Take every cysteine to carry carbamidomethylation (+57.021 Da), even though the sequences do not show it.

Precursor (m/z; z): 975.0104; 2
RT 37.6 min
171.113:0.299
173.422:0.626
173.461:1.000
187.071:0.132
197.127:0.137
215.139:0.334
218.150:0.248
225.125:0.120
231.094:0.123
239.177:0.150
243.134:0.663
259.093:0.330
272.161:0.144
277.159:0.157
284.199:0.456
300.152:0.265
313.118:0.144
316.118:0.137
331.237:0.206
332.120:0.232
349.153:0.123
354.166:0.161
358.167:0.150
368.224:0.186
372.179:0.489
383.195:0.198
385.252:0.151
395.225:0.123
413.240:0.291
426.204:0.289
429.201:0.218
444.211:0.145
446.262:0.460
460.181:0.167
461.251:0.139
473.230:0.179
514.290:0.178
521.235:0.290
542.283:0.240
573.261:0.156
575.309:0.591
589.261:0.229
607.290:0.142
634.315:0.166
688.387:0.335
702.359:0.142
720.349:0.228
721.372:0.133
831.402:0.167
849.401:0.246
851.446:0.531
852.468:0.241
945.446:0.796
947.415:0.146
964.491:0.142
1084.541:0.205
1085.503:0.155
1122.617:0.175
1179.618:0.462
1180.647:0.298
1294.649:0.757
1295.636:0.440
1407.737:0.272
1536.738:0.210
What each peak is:
218.15 y2 +AK
331.24 y3 +I
446.26 y4 +D
575.31 y5 +E
688.39 y6 +I
851.45 y7 +Y
1122.62 y10 +GTI
1179.62 y11 +G
1294.65 y12 +D
1407.74 y13 +I
171.11 b2 +GL
284.20 b3 +L
413.24 b4 +E
542.28 b5 +E
395.23 b4-H2O
514.29 a5
272.16 internal GTI
354.17 internal LEE-H2O
372.18 internal LEE
429.20 internal EDIA
Candidate peptides:
1. GLLEEIDGGTIYIEDIAK [almost certain]
Mods: none; Molecular formula: C87H141N19O31; Intensity explained: 38%; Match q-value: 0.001; From protein: Sigma-54 interaction domain protein (atoC, D5RBS7); Protein positions: 228-245; Order taken from the database: G1-L2, G9-I11, A17-K18

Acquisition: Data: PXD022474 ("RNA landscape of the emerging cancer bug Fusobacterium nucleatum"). Biological source: Fusobacterium nucleatum subsp. nucleatum ATCC 23726. Sample conditions: strain: ATCC 23726. The protease here was trypsin. Which instrument and fragmentation? Orbitrap Fusion and HCD.